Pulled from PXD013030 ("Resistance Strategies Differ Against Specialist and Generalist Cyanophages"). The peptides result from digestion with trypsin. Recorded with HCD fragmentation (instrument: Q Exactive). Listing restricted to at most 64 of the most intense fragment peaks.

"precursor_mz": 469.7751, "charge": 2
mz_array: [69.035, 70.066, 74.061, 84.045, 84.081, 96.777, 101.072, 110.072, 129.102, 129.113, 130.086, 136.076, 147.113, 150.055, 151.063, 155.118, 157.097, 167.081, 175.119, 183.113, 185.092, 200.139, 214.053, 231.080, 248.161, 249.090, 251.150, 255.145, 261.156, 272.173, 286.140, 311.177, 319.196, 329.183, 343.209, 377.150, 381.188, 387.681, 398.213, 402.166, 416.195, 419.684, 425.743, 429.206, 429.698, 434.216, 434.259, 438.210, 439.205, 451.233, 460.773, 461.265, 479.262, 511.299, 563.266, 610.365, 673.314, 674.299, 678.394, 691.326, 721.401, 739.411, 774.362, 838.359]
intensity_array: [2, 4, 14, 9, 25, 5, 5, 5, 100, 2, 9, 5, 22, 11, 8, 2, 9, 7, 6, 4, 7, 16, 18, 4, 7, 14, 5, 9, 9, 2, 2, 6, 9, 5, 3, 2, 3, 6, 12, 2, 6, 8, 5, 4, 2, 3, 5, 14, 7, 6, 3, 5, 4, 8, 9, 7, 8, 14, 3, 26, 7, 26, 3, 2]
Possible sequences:
  AKEVLHNK, probability 0.99
Calculated mass: 937.5345 Da
Error: +1.2 ppm
Intensity explained: 50%
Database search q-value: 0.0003
Observed mass: 937.536 Da
Peaks accounted for: imm. E-H2O at 84.045; imm. K-NH3 at 84.081; imm. H at 110.072; y1-H2O+ at 129.102; y1-NH3+ at 130.086; y1+ at 147.113; b2-NH3+ at 183.113; b2+ at 200.139; y2+ at 261.156; b3+ at 329.183; y3-NH3+ at 381.188; y3+ at 398.213; y7-NH3++ at 425.743; y7++ at 434.259; precursor-H2O++ at 460.773; precursor-NH3++ at 461.265; EVLH internal at 479.262; y4+ at 511.299; y5+ at 610.365; b6+ at 678.394; y6-H2O+ at 721.401; y6+ at 739.411